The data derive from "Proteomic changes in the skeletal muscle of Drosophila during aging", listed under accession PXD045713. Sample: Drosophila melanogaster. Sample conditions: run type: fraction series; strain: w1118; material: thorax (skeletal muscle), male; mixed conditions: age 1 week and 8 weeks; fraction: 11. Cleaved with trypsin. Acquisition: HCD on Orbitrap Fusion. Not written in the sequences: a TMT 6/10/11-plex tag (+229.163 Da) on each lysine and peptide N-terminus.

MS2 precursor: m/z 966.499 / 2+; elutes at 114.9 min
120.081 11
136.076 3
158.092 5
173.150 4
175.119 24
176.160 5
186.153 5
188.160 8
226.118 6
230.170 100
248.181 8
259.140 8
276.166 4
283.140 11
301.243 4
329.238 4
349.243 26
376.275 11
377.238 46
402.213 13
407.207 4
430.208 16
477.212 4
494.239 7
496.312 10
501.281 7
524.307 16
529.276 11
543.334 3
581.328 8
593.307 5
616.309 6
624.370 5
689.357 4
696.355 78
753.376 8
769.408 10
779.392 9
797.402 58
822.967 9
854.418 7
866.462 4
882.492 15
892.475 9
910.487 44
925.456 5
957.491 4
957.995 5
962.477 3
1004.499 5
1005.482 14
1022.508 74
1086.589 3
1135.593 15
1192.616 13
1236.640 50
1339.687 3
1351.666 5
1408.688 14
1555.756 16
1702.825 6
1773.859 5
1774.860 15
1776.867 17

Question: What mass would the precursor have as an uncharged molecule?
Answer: First m/z − 1.00728, then × 2: 1930.983 Da.

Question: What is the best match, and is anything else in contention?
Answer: FFGDTIPAGGFVSMTR
Estimated probability: 0.99

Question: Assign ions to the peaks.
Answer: y_1 +R at 175.119, y_2 +T at 276.166, y_3 +M at 407.207, y_4 +S at 494.239, y_5 +V at 593.307, y_8 +GGF at 854.418, y_9 +A at 925.456, y_10 +P at 1022.508, y_12 +TI at 1236.640, y_13 +D at 1351.666, y_14 +G at 1408.688, y_15 +F at 1555.756, b_1 +F at 377.238, b_2 +F at 524.307, b_3 +G at 581.328, b_4 +D at 696.355, b_5 +T at 797.402, b_6 +I at 910.487, b_9 +PAG at 1135.593, b_10 +G at 1192.616, b_11 +F at 1339.687, y_1-NH3 at 158.092, y_2-NH3 at 259.140, y_4-NH3 at 477.212, y_10-H2O at 1004.499, y_10-NH3 at 1005.482, b_5-H2O at 779.392, b_6-H2O at 892.475, a_1 at 349.243, a_2 at 496.312, a_5 at 769.408, a_6 at 882.492, parent-H2O++ at 957.491, internal PAG at 226.118, internal PAGG at 283.140, internal PAGGF at 430.208, internal PAGGFV at 529.276, Imm-F at 120.081, tag ion at 230.170, parent-H2O++ isotope at 957.995

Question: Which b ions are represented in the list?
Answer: b1, b2, b3, b4, b5, b6, b9, b10 and b11.

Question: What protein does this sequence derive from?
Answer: Uncharacterized protein, isoform B (CT19744, A0A0B4K6I6), residues 152 to 167 (shared; other genes: 2).

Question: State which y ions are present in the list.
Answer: y1, y2, y3, y4, y5, y8, y9, y10, y12, y13, y14 and y15.